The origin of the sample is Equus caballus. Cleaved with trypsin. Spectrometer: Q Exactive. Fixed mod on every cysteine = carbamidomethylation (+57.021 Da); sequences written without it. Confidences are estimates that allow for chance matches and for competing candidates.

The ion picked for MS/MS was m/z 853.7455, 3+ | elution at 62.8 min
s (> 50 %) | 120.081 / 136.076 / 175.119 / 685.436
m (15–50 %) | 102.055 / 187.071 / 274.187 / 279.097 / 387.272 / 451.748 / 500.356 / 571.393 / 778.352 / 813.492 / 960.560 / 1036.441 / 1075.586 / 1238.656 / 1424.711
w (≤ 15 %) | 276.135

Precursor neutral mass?
Using (m/z − 1.00728) × 3, the mass is 2558.215 Da.

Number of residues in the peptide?
Residues: 21.

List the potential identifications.
KNCDLFEEVGEYDFQNALIVR (0.99)

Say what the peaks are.
Imm-F = 120.081, Imm-Y = 136.076, y1 = 175.119, y6 = 685.436, y9 = 1075.586, Imm-E = 102.055, y3 = 387.272, y2 = 274.187, y8 = 960.560, b8 = 1036.441, y5 = 571.393, y10 = 1238.656, int. GE = 187.071, y7 = 813.492, y12 = 1424.711, int. YD = 279.097, y4 = 500.356, b6 = 778.352, int. FQ = 276.135

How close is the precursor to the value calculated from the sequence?
The calculated value is m/z 853.7443, and the resulting error is +1.4 ppm.

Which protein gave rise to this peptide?
Albumin (ALB, P35747), residues 413 to 433.

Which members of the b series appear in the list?
b6 and b8.